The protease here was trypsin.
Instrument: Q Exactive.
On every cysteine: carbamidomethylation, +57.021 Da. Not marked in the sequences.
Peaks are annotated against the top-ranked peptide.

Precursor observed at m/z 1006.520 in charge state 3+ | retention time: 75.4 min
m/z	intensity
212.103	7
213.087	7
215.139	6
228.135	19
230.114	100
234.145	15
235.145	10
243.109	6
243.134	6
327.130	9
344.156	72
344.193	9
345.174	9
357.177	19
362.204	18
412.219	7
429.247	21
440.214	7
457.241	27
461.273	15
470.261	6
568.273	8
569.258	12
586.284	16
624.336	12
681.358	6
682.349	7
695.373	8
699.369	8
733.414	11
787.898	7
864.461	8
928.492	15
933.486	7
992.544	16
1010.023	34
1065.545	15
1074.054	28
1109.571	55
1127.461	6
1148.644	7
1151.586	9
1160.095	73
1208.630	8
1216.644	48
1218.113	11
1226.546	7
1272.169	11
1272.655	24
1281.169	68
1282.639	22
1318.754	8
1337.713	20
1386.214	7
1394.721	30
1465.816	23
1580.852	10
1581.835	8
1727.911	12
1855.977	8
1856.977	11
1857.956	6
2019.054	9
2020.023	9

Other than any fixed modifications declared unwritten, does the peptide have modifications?
No modification to report.

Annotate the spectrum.
234.145: y2
362.204: y3
461.273: y4
624.336: y5
695.373: y6
992.544: y9
1148.644: y10
1318.754: y12
1465.816: y13
733.414: y13++
1580.852: y14
1727.911: y15
864.461: y15++
1855.977: y16
928.492: y16++
2019.054: y17
1010.023: y17++
1074.054: y18++
1109.571: y19++
1160.095: y20++
1216.644: y21++
1281.169: y22++
1394.721: y24++
230.114: b2
344.156: b3
457.241: b4
586.284: b5
699.369: b6
344.193: y3-H2O
345.174: y3-NH3
1065.545: y18-NH3++
1151.586: y20-NH3++
1386.214: y24-NH3++
212.103: b2-H2O
213.087: b2-NH3
327.130: b3-NH3
440.214: b4-NH3
568.273: b5-H2O
569.258: b5-NH3
681.358: b6-H2O
682.349: b6-NH3
429.247: a4
215.139: internal LT
228.135: internal NI
243.109: internal QN
243.134: internal IE
357.177: internal NIE
470.261: internal NIEL
1581.835: y14 isotope
1856.977: y16 isotope
1857.956: y16 2nd isotope

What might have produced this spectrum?
TQNIELTAQYQFDFGLRPSLAYVQSK
Reliability: 99%

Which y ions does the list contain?
y2, y3, y4, y5, y6, y9, y10, y12, y13, y14, y15, y16, y17, y18, y19, y20, y21, y22 and y24.